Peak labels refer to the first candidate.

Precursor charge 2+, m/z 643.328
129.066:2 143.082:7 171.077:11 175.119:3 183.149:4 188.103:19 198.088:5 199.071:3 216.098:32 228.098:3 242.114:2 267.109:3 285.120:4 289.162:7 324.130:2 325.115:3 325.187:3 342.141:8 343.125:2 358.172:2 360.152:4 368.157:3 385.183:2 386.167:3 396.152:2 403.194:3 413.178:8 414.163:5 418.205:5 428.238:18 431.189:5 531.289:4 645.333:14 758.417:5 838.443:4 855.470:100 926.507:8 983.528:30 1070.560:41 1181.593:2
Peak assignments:
* 855.470 = y7+
* 1070.560 = y10+
* 216.098 = b2+
* 983.528 = y9+
* 188.103 = a2+
* 428.238 = y7++
* 645.333 = y5+
* 342.141 = b4-H2O+
* 926.507 = y8+
* 413.178 = b5-H2O+
* 289.162 = y2+
* 431.189 = b5+
* 198.088 = b2-H2O+
* 418.205 = y3+
* 758.417 = y6+
* 414.163 = b5-NH3+
* 531.289 = y4+
* 285.120 = b3-H2O+
* 838.443 = y7-NH3+
* 360.152 = b4+
* 199.071 = b2-NH3+
* 175.119 = y1+
* 403.194 = a5+
* 325.187 = internal PIN
* 129.066 = internal GA
* 343.125 = b4-NH3+
Top hit: NTSGAPINLENR - 0.99
Modifications: none | Chemical formula: C52H88N18O20 | Calculated mass: 1284.6422 Da | Explained intensity: 87% | Source protein: TraT complement resistance protein (SMUL_0356, A0AA86ALC8) | Location: 54-65

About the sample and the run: The study's record names Sulfurospirillum multivorans and Sulfurospirillum cavolei NBRC 109482. Sample details: material: cells; extract: crude extract, short SDS gel cleanup. The peptides come from proteins digested with trypsin. Instrument and fragmentation method: Orbitrap Fusion, HCD.